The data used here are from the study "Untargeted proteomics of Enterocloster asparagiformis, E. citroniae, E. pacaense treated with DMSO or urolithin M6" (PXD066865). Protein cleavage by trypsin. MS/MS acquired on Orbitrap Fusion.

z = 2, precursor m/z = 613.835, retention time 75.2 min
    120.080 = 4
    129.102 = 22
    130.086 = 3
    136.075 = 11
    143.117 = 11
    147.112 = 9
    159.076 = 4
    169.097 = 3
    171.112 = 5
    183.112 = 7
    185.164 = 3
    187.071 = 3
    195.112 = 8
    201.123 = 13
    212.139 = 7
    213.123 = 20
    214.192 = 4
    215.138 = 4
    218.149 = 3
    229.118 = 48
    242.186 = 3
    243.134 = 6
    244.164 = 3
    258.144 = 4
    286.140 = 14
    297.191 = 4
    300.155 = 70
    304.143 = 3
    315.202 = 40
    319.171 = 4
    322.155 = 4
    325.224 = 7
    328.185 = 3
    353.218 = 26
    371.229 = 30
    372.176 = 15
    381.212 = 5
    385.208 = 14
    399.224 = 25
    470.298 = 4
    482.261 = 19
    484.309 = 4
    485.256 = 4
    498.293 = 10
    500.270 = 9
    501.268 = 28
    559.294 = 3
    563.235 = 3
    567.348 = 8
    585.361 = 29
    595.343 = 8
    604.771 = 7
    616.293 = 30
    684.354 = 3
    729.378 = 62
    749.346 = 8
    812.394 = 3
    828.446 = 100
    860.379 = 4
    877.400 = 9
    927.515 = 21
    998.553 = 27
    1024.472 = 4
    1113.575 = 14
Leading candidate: IDAVVIDGEPAK 0.99
Formula: C54H91N13O19; Explained intensity: 70%; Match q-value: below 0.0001; Observed mass: 1225.655 Da; Residues the ladder does not order: G8-E9
Annotated peaks: [(129.102, "y1-H2O"), (130.086, "y1-NH3"), (143.117, "int. AV-CO"), (147.112, "y1"), (159.076, "int. DA-CO"), (169.097, "int. PA"), (171.112, "int. AV"), (187.071, "int. DA"), (201.123, "a2"), (218.149, "y2"), (229.118, "b2"), (286.140, "int. DAV"), (297.191, "y3-H2O"), (300.155, "b3"), (315.202, "y3"), (328.185, "int. VID"), (371.229, "a4"), (381.212, "b4-H2O"), (385.208, "int. DAVV"), (399.224, "b4"), (470.298, "a5"), (498.293, "b5"), (501.268, "y5"), (616.293, "y6"), (729.378, "y7"), (828.446, "y8"), (927.515, "y9"), (998.553, "y10"), (1113.575, "y11")]